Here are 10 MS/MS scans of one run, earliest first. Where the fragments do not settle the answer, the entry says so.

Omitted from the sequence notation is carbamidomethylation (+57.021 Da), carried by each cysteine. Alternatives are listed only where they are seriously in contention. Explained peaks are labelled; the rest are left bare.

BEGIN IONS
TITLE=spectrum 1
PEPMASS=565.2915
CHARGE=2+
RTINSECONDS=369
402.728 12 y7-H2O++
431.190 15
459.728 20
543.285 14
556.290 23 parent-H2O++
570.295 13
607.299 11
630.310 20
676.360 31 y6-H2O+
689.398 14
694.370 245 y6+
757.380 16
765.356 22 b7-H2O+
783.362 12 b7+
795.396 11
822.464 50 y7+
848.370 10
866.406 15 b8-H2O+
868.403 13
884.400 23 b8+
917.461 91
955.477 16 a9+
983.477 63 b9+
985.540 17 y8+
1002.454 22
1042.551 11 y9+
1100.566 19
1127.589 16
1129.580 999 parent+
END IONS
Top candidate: SGYKPYSTVK (confidence 99%)
Modifications: none
Error: -11.6 ppm
Share of listed intensity explained: 83%
Bond coverage: 7 of 9

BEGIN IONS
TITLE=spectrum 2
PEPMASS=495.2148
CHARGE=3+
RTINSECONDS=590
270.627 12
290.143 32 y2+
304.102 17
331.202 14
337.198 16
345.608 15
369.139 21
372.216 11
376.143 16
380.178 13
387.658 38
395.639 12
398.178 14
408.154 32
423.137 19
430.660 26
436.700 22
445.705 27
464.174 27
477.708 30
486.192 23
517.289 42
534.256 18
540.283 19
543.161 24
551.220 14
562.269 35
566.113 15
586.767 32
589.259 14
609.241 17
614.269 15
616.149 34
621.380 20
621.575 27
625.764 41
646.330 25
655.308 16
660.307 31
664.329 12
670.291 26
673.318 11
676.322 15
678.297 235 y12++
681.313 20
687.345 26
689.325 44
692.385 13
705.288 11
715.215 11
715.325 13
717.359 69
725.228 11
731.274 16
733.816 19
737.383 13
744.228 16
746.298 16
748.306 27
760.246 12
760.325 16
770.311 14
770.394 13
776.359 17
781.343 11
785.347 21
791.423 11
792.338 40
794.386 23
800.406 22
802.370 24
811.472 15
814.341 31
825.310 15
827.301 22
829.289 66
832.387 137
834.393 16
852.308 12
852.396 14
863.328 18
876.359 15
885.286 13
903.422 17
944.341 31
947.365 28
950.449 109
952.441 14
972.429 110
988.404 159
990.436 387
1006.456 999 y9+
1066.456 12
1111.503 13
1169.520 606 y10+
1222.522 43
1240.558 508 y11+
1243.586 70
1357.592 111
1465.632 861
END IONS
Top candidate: QDAYGGGRPYEDR (confidence 40%); anything else (confidence 60%)

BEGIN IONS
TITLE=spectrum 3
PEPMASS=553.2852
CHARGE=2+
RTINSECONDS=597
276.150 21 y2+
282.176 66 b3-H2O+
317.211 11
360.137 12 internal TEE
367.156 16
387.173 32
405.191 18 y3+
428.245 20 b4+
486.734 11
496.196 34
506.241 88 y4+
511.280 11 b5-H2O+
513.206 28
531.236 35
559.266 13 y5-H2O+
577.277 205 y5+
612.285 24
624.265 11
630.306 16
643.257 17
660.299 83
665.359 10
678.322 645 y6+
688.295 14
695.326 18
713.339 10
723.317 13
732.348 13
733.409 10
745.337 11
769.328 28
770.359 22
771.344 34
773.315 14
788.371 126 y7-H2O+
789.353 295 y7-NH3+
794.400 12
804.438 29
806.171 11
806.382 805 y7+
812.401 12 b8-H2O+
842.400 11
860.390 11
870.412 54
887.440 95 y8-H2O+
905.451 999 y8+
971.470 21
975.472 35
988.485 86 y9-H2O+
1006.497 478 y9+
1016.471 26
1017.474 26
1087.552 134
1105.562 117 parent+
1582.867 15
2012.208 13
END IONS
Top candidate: VTVQTATEEK (confidence 99%)
Modifications: none
Error: -9.4 ppm
Share of listed intensity explained: 82%
Bond coverage: 8 of 9

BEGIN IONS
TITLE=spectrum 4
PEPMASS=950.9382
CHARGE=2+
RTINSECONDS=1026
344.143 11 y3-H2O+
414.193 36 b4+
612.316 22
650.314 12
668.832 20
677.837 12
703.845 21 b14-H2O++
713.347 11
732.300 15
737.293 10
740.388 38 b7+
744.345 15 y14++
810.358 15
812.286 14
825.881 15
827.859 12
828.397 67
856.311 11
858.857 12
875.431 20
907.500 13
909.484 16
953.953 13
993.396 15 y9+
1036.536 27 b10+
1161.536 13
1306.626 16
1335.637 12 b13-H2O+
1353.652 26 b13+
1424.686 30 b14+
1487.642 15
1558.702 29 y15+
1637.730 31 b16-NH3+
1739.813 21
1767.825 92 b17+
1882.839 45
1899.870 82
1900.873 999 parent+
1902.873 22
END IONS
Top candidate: ENVAPTKPAQETSADDLD (confidence 90%)
Modifications: none
Error: -4.2 ppm
Share of listed intensity explained: 73%
Bond coverage: 8 of 17

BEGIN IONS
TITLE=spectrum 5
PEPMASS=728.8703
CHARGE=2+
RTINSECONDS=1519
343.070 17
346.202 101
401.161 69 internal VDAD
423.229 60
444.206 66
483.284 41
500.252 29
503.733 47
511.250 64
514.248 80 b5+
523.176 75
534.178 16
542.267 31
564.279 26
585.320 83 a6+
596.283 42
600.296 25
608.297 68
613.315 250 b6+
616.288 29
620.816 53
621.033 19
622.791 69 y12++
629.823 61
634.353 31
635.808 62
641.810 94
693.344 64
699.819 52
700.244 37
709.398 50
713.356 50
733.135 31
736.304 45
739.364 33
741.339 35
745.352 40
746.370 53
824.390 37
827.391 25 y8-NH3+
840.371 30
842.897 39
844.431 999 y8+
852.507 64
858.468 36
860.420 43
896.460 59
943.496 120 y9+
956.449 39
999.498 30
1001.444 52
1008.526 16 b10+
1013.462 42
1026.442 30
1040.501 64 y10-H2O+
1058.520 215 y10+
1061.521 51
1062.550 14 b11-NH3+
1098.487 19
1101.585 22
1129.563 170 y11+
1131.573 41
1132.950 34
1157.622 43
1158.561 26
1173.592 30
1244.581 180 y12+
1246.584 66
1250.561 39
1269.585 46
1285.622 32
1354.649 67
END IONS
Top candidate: IVDADVPANLAACK (confidence 90%)
Modifications: only the fixed ones
Error: -9.0 ppm
Share of listed intensity explained: 48%
Bond coverage: 6 of 13

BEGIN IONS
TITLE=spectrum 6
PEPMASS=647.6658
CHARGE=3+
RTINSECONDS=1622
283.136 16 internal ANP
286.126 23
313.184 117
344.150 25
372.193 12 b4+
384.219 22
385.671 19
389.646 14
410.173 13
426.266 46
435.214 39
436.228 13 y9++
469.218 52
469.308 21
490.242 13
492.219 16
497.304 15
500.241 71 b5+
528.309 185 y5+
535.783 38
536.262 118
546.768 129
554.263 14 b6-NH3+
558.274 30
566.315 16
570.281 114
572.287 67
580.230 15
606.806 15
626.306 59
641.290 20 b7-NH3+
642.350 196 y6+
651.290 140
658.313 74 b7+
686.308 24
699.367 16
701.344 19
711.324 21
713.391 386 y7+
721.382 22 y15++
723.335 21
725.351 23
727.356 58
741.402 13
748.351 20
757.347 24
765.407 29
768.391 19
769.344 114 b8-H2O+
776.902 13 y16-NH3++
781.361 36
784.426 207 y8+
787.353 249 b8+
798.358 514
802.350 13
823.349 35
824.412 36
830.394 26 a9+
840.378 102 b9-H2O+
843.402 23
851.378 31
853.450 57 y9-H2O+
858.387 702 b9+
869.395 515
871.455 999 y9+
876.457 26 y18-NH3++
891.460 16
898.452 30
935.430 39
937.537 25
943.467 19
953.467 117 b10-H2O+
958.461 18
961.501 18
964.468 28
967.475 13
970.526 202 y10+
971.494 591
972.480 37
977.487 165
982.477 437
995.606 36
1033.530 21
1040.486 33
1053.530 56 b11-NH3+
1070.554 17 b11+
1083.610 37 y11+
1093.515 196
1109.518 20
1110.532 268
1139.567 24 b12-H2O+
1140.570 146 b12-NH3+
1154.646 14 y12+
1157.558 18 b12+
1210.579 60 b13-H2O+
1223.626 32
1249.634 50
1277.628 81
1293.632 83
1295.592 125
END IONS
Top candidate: TAAQQASEAIVSAANPNAVK (confidence 99%)
Modifications: none
Error: -10.7 ppm
Share of listed intensity explained: 45%
Bond coverage: 11 of 19

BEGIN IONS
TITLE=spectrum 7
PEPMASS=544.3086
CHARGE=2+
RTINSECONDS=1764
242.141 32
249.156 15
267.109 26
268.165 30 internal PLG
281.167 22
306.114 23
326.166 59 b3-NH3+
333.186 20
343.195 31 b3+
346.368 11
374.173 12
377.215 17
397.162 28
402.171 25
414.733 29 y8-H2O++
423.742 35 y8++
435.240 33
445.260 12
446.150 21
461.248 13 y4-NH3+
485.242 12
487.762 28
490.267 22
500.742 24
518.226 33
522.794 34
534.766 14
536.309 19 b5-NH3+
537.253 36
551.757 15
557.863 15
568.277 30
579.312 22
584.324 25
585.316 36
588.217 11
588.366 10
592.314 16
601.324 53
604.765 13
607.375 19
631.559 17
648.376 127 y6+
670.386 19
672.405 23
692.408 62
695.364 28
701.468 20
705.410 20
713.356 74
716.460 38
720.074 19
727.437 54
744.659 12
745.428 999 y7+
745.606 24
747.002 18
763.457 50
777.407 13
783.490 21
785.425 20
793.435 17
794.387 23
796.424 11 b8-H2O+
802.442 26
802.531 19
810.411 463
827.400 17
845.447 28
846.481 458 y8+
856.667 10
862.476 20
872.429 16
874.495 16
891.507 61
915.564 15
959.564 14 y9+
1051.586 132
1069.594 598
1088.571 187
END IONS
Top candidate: QITPLGGFVR (confidence 90%)
Modifications: none
Error: -14.6 ppm
Share of listed intensity explained: 38%
Bond coverage: 4 of 9

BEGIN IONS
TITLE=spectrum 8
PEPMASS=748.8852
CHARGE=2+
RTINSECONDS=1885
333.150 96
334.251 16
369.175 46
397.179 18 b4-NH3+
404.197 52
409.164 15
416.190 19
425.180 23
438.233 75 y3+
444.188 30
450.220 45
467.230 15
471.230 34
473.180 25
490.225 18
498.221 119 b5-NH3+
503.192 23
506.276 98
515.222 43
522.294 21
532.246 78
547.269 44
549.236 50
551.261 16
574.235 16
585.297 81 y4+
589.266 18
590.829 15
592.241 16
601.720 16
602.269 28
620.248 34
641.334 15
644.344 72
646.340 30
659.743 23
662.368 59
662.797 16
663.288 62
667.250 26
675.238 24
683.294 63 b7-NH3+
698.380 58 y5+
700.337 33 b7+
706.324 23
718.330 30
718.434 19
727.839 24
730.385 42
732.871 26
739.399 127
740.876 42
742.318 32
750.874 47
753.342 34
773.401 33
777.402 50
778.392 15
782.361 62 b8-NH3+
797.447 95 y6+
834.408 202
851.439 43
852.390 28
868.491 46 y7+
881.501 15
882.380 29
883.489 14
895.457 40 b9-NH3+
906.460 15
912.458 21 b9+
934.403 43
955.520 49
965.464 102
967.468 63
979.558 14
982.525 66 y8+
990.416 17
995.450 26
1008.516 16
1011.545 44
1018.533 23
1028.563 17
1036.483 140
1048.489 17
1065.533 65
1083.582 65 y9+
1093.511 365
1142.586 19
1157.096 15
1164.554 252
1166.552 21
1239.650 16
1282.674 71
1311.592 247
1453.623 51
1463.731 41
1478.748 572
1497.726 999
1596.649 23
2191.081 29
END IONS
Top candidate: QGDLTNAVLFYQK (confidence 90%)
Modifications: none
Error: -7.5 ppm
Share of listed intensity explained: 13%
Bond coverage: 7 of 12

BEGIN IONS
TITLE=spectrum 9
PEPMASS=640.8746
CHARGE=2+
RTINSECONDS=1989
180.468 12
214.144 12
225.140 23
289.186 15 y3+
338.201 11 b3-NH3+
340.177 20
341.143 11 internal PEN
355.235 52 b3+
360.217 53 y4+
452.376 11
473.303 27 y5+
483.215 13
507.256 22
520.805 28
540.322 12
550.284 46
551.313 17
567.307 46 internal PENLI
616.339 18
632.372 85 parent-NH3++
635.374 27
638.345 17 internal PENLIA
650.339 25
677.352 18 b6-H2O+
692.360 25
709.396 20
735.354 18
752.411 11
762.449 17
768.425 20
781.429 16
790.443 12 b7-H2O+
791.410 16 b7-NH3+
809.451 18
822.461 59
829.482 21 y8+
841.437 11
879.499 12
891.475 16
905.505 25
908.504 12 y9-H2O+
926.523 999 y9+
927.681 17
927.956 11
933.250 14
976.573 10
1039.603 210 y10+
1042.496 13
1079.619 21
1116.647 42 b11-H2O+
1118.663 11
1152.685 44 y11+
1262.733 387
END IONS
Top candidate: QLLPENLIAAAK (confidence 99%)
Modifications: none
Error: -12.0 ppm
Share of listed intensity explained: 62%
Bond coverage: 7 of 11

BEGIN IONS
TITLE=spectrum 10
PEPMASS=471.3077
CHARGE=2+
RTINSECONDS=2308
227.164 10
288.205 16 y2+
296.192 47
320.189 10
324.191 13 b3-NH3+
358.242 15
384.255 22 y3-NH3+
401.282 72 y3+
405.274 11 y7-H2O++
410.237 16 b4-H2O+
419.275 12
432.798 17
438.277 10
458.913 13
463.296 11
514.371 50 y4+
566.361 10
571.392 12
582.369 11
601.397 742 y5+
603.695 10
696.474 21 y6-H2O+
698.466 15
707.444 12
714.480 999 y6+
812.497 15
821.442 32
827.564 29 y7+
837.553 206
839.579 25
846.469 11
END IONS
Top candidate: NLISLLLR (confidence 99%)
Modifications: none
Error: -6.5 ppm
Share of listed intensity explained: 80%
Bond coverage: 6 of 7

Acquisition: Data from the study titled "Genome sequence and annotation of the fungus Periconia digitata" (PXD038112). Origin (species): Periconia digitata. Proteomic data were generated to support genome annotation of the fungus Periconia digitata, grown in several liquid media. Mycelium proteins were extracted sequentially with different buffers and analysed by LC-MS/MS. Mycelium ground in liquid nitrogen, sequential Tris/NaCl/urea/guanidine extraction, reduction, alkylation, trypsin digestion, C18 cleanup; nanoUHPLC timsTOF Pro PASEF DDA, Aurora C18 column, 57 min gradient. Experimental condition: strain: Y3 (CNCM I-4278); material: mycelium. Proteins were digested with trypsin. Tandem mass spectra were obtained on timsTOF Pro.